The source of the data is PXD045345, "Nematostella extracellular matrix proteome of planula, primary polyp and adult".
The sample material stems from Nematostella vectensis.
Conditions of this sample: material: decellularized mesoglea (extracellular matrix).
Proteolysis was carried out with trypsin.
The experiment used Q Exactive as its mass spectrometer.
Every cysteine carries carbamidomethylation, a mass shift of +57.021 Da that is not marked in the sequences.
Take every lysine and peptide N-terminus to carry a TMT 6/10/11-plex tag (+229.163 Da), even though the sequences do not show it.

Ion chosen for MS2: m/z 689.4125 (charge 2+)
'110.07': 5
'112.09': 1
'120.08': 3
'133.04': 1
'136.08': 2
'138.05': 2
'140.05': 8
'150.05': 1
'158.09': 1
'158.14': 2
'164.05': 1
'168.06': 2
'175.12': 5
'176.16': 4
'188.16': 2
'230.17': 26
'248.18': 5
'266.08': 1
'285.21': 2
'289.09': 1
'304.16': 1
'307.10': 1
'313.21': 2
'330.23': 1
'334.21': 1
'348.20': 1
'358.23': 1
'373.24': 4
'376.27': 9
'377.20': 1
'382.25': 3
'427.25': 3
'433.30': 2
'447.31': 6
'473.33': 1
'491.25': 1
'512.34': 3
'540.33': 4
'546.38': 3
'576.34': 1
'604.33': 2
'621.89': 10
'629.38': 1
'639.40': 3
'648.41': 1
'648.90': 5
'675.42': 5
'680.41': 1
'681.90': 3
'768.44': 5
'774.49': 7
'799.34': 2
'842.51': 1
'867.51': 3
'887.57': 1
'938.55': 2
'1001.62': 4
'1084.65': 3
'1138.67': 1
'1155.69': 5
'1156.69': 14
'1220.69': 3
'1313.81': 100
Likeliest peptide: M[+15.9949]NIVEVAK
Certainty: good
Modified residues: oxidation on M1 | Elemental formula: C55[13C]8H110N12[15N]2O17S | Precursor error: +0.1 ppm | Explained intensity: 28% | Cleavages seen: 7 of 7 | Precursor neutral mass: 1376.810 Da
Peak annotations:
intact tag 230.17
y_1 376.27
b_1 377.20
b_2-CH4SO 427.25
y_2 447.31
b_2 491.25
b_3-CH4SO 540.33
y_3 546.38
a_3 576.34
b_3 604.33
b_4-CH4SO 639.40
y_4 675.42
parent-H2O++ 680.41
b_5-CH4SO 768.44
y_5 774.49
b_6-CH4SO 867.51
y_6 887.57
b_7-CH4SO 938.55
y_7 1001.62